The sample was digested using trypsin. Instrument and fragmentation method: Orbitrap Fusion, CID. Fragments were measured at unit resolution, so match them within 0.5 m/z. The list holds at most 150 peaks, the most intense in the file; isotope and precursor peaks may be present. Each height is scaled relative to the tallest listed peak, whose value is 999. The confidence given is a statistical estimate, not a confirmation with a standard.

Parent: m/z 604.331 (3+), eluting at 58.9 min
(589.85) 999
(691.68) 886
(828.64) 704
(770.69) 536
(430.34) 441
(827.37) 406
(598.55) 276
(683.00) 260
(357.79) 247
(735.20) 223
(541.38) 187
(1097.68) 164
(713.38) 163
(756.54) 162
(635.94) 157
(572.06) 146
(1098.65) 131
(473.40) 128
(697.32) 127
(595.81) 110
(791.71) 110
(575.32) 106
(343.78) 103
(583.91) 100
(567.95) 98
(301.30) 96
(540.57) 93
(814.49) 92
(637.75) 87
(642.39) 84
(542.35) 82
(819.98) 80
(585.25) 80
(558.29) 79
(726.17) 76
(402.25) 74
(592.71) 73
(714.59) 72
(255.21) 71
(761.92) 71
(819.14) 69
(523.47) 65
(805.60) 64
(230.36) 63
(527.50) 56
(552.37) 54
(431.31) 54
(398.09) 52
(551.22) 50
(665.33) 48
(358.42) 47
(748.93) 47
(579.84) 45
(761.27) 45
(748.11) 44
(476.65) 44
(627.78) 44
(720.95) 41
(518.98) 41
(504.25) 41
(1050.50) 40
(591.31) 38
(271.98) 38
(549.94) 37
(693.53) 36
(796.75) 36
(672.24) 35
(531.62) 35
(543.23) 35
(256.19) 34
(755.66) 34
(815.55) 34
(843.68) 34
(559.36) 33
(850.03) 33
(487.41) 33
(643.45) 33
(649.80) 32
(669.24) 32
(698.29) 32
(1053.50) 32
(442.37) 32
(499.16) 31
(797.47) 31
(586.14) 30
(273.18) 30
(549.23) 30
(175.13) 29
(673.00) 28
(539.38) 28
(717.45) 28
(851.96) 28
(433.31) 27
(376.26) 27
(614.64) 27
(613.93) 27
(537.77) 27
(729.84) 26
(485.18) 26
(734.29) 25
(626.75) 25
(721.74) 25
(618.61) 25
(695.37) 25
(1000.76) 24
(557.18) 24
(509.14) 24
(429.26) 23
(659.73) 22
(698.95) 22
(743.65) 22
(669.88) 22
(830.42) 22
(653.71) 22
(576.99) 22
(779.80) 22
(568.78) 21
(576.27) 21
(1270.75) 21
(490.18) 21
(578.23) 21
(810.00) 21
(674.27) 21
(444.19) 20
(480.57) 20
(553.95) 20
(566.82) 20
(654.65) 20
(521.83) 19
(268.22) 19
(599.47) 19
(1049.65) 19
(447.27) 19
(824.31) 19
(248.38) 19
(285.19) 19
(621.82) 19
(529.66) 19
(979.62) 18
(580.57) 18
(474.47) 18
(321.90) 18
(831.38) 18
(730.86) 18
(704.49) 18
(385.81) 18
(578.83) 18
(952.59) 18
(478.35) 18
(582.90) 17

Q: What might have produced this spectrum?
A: (+229.16)-AEQRPWTATPTAPR
Estimated probability: 99%

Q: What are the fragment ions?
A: 175.13 (y1); 255.21 (y2-NH3); 301.30 (b1); 430.34 (b2); 431.31 (b2 isotope); 541.38 (y5); 542.35 (y5 isotope); 558.29 (b3); 559.36 (b3 isotope); 598.55 (precursor-H2O+++); 635.94 (b9++); 642.39 (y6); 643.45 (y6 isotope); 691.68 (y12++); 713.38 (y7); 735.20 (b11++); 770.69 (b12++); 814.49 (y8); 815.55 (y8 isotope); 1097.68 (y10); 1270.75 (b9)

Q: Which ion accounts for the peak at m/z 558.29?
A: It is b3 at m/z 558.29: the first 3 residues (AEQ), charge 1+.

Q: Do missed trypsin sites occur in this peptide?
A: Zero missed sites.